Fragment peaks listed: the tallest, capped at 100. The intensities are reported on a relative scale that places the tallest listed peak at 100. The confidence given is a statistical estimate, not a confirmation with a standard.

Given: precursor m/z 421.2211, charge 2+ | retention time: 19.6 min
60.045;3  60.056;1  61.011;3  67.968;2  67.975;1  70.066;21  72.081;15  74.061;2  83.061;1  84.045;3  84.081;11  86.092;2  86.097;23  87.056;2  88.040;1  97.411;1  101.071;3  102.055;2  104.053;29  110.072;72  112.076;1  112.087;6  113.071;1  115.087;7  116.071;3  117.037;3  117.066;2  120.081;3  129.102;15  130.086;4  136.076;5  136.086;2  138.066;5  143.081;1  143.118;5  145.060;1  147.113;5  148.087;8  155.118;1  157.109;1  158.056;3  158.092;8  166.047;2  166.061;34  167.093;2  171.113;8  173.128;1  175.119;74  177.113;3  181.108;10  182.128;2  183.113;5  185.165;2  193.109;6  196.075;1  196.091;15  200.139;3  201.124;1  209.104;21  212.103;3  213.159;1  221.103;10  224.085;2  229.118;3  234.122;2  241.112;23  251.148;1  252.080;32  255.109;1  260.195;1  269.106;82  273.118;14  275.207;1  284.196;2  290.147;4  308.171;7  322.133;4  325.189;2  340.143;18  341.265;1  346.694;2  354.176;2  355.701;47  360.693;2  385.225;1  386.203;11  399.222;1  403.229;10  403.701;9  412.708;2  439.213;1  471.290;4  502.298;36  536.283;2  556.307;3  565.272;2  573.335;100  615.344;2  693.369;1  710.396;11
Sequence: HMAVLDR (confidence 40%); or HMVALDR (confidence 25%); or MHVALDR (confidence 5%)
These differ by one swap of neighbours.
Neutral mass: 840.428 Da
Peak labels, assuming the first:
72.081: imm. V
86.097: imm. L/I
88.040: imm. D
104.053: imm. M
110.072: imm. H
112.087: imm. R-NH3
143.118: internal-AV-CO
157.109: y1-H2O
158.092: y1-NH3
171.113: internal-AV
175.119: y1
185.165: internal-VL-CO
201.124: internal-LD-CO
213.159: internal-VL
229.118: internal-LD
241.112: a2
269.106: b2
273.118: y2-NH3
284.196: internal-AVL
290.147: y2
322.133: b3-H2O
340.143: b3
386.203: y3-NH3
399.222: internal-AVLD
403.229: y3
412.708: p-NH3^2
439.213: b4
502.298: y4
556.307: y5-NH3
573.335: y5

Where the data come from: Sample origin: Arabidopsis thaliana. The sample: treatment: bait: anti-FLAG immunoprecipitation; extract: anti-FLAG immunoprecipitate. Protease: trypsin. The instrument was Q Exactive, and the fragmentation method was HCD.